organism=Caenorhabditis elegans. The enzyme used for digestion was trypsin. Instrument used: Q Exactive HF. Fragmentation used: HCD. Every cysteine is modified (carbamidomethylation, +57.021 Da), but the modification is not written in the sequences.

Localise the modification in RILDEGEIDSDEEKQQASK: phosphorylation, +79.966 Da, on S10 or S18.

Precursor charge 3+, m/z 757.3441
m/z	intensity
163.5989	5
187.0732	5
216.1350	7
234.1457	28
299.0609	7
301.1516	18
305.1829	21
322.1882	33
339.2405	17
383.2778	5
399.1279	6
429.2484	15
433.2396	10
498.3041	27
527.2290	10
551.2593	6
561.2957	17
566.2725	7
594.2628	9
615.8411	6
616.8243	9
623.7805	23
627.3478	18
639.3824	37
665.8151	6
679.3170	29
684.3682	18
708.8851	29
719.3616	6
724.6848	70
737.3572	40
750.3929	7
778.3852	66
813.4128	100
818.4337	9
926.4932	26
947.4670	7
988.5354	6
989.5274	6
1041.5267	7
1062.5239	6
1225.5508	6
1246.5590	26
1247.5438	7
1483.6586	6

The site is S10: RILDEGEIDS[+79.9663]DEEKQQASK. S10 accounts for y2 at 234.1457, y3 at 305.1829 and y5 at 561.2957, which S18 cannot do.

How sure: firm, 99%
Marked peaks:
187.07,int(EG)
216.14,y2-H2O
234.15,y2
305.18,y3
383.28,b3
433.24,y4
498.30,b4
561.30,y5
566.27,y10-H3PO4++
623.78,y11-H3PO4++
627.35,b5
684.37,b6
724.68,parent-H3PO4+++
813.41,b7
818.43,y7
926.49,b8
947.47,y8
1041.53,b9
1062.52,y9
1246.56,y11-H3PO4
1483.66,b13-H3PO4